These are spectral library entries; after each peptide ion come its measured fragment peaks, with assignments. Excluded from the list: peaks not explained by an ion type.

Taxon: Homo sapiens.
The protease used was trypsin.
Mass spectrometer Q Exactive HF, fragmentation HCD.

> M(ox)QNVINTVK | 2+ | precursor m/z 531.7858
129.102	83	y1-H2O
130.086	17	y1-NH3
147.113	40	y1
276.102	10	b2
347.229	52	y3
373.118	15	b3-NH3
390.144	12	b3
489.213	8	b4
574.356	100	y5
673.427	28	y6
770.442	8	y7-NH3
787.467	30	y7
Posterior probability: 99%

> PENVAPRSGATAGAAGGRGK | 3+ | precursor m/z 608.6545
129.102	48	y1-H2O
147.113	5	y1
169.097	5	internal-AP
186.124	12	y2-H2O
199.108	100	a2
214.119	6	internal-NV
227.103	88	b2
341.146	67	b3
412.219	24	a4
440.214	10	b4
474.279	24	y5
511.248	7	b5
545.317	24	y6
616.353	14	y7
657.355	20	y15 2+
673.374	44	y8
692.871	26	y16 2+
693.376	28	y16 2+ M+1
742.410	14	y17 2+
799.430	39	y18 2+
863.949	15	y19 2+
979.501	6	b10
Posterior probability: 99%

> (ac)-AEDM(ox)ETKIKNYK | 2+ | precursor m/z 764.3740
129.103	100	y1-H2O
130.086	23	y1-NH3
147.113	46	y1
310.176	32	y2
358.124	26	b3
424.219	34	y3
552.315	33	y4
894.540	27	y7
1023.583	29	y8
Posterior probability: 99%